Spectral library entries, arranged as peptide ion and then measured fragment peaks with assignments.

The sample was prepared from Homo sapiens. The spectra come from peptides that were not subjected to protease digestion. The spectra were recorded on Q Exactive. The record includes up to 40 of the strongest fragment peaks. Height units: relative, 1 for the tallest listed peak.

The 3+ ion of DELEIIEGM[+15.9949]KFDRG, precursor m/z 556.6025
1423.725: 0.823 = y12, 1359.724: 0.306 = y12-64, 1310.639: 0.679 = y11, 1292.626: 0.254 = y11-18, 1246.639: 0.353 = y11-64,
1228.630: 0.253, 1181.597: 0.710 = y10, 1117.603: 0.321 = y10-64, 1110.762: 0.311, 1068.514: 1.000 = y9,
1004.508: 0.479, 980.453: 0.134, 955.429: 0.387 = y8, 891.430: 0.457 = y8-64, 835.436: 0.095,
834.451: 0.168, 826.386: 0.350 = y7, 762.399: 0.217, 622.330: 0.084 = y5, 547.288: 0.104,
494.237: 0.121 = y4, 478.219: 0.149 = y8(2+), 469.207: 0.073, 437.213: 0.067, 413.697: 0.072 = y7(2+),
378.165: 0.069, 358.161: 0.093 = b3, 356.218: 0.147 = int(LEI), 245.077: 0.758 = b2, 243.134: 0.491 = int(EL),
232.140: 0.072 = y2, 217.082: 0.713 = a2, 215.139: 0.338 = int(EL-28), 199.071: 0.090, 181.061: 0.188,
166.086: 0.111, 136.075: 0.086, 132.102: 0.113, 129.102: 0.124, 120.081: 0.180 = Imm-F
How sure: confident

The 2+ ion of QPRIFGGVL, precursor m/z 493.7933
987.559: 0.072, 968.567: 1.000, 858.523: 0.031 = y8, 855.483: 0.422 = b8, 838.457: 0.362 = b8-17,
837.471: 0.276 = b8-18, 827.488: 0.430 = a8, 820.442: 0.019, 810.462: 0.409, 809.478: 0.322,
761.469: 0.023 = y7, 756.415: 0.501 = b7, 754.388: 0.023, 739.391: 0.738 = b7-17, 738.404: 0.403 = b7-18,
728.417: 0.046 = a7, 721.375: 0.045, 711.394: 0.048, 710.406: 0.023, 699.392: 0.018 = b6,
682.366: 0.136 = b6-17, 641.300: 0.024, 625.348: 0.062 = b5-17, 623.292: 0.016, 478.277: 0.030 = b4-17,
344.160: 0.027, 295.165: 0.051, 265.119: 0.018, 235.119: 0.017, 233.149: 0.032,
231.170: 0.043 = y2, 214.118: 0.014 = int(GGV), 199.108: 0.030, 181.097: 0.018, 171.113: 0.019,
157.097: 0.017 = int(GV), 136.076: 0.018, 132.102: 0.334 = y1, 129.102: 0.031 = int(GV-28), 120.078: 0.037
How sure: confident

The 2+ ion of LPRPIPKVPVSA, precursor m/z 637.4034
1113.640: 0.065, 1097.722: 0.244 = b10, 1069.721: 0.244 = a10, 998.651: 0.184 = b9, 901.597: 1.000 = b8,
901.424: 0.031, 899.450: 0.035, 883.590: 0.060 = b8-18, 873.604: 0.252 = a8, 857.409: 0.029,
829.434: 0.029, 802.536: 0.099 = b7, 780.936: 0.029, 741.395: 0.027, 691.460: 0.047,
631.007: 0.033, 628.331: 0.032, 620.356: 0.032, 609.385: 0.127, 599.324: 0.045,
592.877: 0.034 = b11(2+), 577.380: 0.086 = b5, 571.322: 0.033, 543.343: 0.041, 522.292: 0.035,
485.829: 0.035, 450.294: 0.047, 442.299: 0.044 = b8-18(2+), 437.304: 0.028, 373.208: 0.431 = y4,
367.245: 0.041 = b3, 284.160: 0.052 = int(PVS), 254.162: 0.069 = int(PR), 197.128: 0.210 = int(VP), 183.150: 0.029 = a2,
177.088: 0.027 = y2, 169.133: 0.150 = int(VP-28), 132.102: 0.056, 129.102: 0.077, 120.079: 0.040
How sure: confident